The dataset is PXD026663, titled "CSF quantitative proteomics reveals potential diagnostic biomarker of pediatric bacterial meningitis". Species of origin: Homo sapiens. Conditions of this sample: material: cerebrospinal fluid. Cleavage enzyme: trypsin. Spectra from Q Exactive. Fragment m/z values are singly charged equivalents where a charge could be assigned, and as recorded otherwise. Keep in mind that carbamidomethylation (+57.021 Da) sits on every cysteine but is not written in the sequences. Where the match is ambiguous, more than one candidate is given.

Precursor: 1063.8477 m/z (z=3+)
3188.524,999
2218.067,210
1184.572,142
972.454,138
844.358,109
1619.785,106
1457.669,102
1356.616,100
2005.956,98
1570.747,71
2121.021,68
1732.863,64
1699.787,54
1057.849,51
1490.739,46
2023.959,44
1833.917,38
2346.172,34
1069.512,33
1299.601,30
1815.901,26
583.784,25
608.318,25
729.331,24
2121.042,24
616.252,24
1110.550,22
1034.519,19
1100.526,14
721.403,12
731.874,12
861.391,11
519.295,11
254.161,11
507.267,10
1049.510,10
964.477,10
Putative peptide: RPSCDIDKPPPNIELTGN[Deamidated]GYNELTGQFR 0.99
Bonds covered: 17 of 27 | Protein: Complement component C7 (C7, P10643) | Measured neutral mass: 3188.521 Da
Fragment ions: 254.161 is b2 | 507.267 is y4 | 519.295 is int(PPPNI) | 583.784 is b10^2 | 608.318 is y5 | 616.252 is b5 | 721.403 is y6 | 729.331 is b6 | 844.358 is b7 | 964.477 is y8 | 972.454 is b8 | 1057.849 is prec-18^3 | 1069.512 is b9 | 1100.526 is y20-18^2 | 1184.572 is y10 | 1299.601 is y11 | 1356.616 is y12 | 1457.669 is y13 | 1490.739 is b13 | 1570.747 is y14 | 1619.785 is b14 | 1699.787 is y15 | 1732.863 is b15 | 1815.901 is b16-18 | 1833.917 is b16 | 2005.956 is b18 | 2023.959 is y18 | 2121.021 is y19 | 2218.067 is y20 | 2346.172 is y21